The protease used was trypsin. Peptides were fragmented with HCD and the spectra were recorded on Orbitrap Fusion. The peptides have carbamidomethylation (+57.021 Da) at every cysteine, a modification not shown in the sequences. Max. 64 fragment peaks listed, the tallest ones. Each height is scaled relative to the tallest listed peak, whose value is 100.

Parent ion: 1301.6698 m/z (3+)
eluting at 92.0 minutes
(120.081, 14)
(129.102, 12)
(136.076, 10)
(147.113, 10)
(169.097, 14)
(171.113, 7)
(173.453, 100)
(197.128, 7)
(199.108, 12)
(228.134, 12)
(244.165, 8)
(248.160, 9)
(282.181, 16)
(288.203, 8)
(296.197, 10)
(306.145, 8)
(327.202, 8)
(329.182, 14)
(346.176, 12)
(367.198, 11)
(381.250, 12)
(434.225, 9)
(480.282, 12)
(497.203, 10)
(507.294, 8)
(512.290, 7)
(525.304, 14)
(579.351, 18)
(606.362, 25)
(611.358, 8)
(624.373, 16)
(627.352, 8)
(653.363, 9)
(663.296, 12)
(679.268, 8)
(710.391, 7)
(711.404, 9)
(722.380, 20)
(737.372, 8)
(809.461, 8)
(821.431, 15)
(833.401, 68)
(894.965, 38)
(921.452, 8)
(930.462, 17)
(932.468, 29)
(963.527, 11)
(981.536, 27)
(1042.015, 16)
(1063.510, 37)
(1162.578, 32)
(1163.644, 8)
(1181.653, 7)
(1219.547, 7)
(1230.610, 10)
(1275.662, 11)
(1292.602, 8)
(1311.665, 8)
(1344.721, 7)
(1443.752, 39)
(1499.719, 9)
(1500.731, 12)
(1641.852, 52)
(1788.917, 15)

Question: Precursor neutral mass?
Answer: 3901.988 Da, found by subtracting 1.00728 from the m/z and multiplying the difference by 3.

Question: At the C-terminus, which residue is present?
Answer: Residue: lysine (K).

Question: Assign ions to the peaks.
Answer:
- 833.401: y8
- 1641.852: y16
- 1443.752: y14
- 894.965: y17^2
- 1063.510: y10
- 1162.578: y11
- 932.468: y9
- 981.536: b10
- 606.362: b6-H2O
- 722.380: y14^2
- 579.351: int PTPAIV
- 282.181: int PAI
- 624.373: b6
- 821.431: y16^2
- 1788.917: y17
- 525.304: b5
- 329.182: b3
- 120.081: Imm-F
- 169.097: int PA
- 480.282: int PTPAI
- 129.102: y1-H2O
- 381.250: int PAIV
- 346.176: int FPT
- 663.296: y6
- 228.134: b2
- 199.108: int TP
- 963.527: b10-H2O
- 1275.662: y12
- 367.198: int PTPA
- 136.076: Imm-Y
- 147.113: y1
- 296.197: int PVV
- 711.404: b7
- 434.225: y4
- 248.160: y2
- 507.294: b5-H2O
- 611.358: int PAIVMV
- 1163.644: b12-H2O
- 197.128: int PV
- 1344.721: b13
- 512.290: int PAIVM
- 1181.653: b12
- 171.113: int GL

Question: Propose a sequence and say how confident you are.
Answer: LNTPVVSGNVSLYNETNGVGVFPTPAIVMVGLNDDATK (99%)

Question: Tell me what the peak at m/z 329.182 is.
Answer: m/z: 329.182 | Ion: b3 | Description: the first 3 residues (LNT), charge 1+

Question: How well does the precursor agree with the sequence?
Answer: Error +2.7 ppm vs. calculated m/z 1301.6663.